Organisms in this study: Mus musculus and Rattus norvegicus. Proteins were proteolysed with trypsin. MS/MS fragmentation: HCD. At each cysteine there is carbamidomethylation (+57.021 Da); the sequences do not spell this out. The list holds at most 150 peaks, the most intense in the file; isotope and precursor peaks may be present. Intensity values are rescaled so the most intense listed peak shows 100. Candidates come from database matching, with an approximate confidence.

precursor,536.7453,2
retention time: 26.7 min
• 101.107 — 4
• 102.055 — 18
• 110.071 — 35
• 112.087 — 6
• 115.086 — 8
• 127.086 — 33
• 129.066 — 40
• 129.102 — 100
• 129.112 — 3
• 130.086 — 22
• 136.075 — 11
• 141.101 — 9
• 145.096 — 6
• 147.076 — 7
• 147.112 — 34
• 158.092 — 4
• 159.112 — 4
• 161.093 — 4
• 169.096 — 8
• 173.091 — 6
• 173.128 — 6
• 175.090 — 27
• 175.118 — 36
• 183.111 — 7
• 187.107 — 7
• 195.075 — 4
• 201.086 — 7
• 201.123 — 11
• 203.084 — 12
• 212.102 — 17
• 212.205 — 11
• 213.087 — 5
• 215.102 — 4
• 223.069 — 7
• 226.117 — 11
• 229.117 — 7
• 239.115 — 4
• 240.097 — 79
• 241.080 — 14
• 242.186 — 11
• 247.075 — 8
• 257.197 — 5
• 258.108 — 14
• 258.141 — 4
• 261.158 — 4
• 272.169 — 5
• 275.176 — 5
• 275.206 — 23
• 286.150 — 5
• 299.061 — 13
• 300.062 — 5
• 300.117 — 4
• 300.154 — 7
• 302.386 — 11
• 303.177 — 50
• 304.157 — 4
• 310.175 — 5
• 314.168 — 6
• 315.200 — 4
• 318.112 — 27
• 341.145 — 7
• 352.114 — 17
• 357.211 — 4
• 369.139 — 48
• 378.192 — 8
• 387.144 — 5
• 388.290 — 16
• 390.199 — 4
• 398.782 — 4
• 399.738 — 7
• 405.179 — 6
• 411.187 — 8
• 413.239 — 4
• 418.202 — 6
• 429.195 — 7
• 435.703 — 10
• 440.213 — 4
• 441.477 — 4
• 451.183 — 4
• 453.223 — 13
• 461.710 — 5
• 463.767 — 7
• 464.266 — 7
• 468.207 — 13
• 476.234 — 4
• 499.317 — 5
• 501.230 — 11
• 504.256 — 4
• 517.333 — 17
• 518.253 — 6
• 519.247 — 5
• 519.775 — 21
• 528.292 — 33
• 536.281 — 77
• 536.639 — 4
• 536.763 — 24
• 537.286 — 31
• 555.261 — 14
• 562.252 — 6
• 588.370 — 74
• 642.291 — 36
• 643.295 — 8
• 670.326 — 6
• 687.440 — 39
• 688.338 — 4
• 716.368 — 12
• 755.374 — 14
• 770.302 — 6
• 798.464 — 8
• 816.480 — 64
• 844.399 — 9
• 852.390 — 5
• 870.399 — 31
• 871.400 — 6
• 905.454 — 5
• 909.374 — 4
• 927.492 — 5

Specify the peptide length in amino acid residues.
It contains 9 residues.

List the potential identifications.
AMDLSHDQR
Probability: 99%

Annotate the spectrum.
y2: 303.177
y5: 642.291
y1: 175.118
immonium H: 110.071
y7: 870.399
b3: 318.112
a2: 175.090
y4: 555.261
y6: 755.374
b2: 203.084
y8 2+: 501.230
y7 2+: 435.703
y5 isotope: 643.295
y6 2+: 378.192
y3: 418.202
b7: 770.302
y7 isotope: 871.400
immonium R-NH3: 112.087
y2-NH3: 286.150
y7-H2O: 852.390
y1-NH3: 158.092
immonium R: 129.112

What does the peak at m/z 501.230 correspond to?
m/z 501.230 corresponds to y8 2+, i.e. the last 8 residues (MDLSHDQR), charge 2+.

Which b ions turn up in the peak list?
b2, b3 and b7.